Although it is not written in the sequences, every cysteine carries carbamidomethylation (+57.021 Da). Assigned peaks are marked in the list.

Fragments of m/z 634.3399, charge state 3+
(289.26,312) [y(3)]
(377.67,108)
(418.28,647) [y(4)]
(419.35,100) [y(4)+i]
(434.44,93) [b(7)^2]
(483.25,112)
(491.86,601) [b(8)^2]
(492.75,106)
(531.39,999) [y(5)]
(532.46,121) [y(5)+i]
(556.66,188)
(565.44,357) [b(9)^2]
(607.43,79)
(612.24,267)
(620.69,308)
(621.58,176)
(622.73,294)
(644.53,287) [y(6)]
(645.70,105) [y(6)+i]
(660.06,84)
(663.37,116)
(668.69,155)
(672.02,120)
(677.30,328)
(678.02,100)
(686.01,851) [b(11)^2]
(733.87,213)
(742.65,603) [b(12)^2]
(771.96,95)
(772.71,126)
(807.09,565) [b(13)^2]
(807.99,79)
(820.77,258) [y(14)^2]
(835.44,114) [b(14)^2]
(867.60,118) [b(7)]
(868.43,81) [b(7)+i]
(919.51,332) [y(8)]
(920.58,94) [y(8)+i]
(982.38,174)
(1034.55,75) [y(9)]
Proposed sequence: NFKHLNLDFQLLEGGR (99%)
Mods: none | Intensity explained: 68% | Cleavages seen: 9 of 15 | Protein: Large ribosomal subunit protein uL6 (RPL9, P49210) | Organism: Oryza sativa | Stretches of unproven order: N1-F2, K3-L7, G15-R16

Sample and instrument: The sample originates from Oryza sativa. The proteins had been digested by trypsin. MS/MS acquired on LTQ Orbitrap. Expect fragment mass errors of up to 0.5 m/z.